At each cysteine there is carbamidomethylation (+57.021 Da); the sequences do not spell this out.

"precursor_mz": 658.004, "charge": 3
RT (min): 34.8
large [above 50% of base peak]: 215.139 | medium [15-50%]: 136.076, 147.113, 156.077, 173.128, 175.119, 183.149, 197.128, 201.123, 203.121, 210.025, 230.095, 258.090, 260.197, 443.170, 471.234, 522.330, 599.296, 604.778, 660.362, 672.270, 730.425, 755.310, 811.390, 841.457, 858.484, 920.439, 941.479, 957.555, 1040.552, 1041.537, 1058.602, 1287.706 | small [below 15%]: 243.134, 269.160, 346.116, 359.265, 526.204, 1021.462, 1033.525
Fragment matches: y1 +K (147.113), y2 +L (260.197), y3 +V (359.265), y4 +Y (522.330), y6 +AH (730.425), y7 +Q (858.484), y8 +V (957.555), y9 +T (1058.602), y11 +TQ (1287.706), b2 +EL (243.134), y7-NH3 (841.457), a2 (215.139), int. TV-CO (173.128), int. TV (201.123), int. PC-CO (230.095), int. PC (258.090), int. CGQ (346.116), int. PCGQ (443.170), int. AHYV (471.234), imm. Y (136.076)
What it could be:
#1 ELPCGQTQTVQAHYVLK | 99%
Calculated monoisotopic mass: 1970.9884 Da; Explained intensity: 57%; Bond coverage: 10 of 16

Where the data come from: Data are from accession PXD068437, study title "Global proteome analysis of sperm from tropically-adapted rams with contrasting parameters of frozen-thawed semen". Source species: Ovis aries. Recorded for this sample: strain: hair sheep. Digestion protease: trypsin. Instrument | Q Exactive Plus.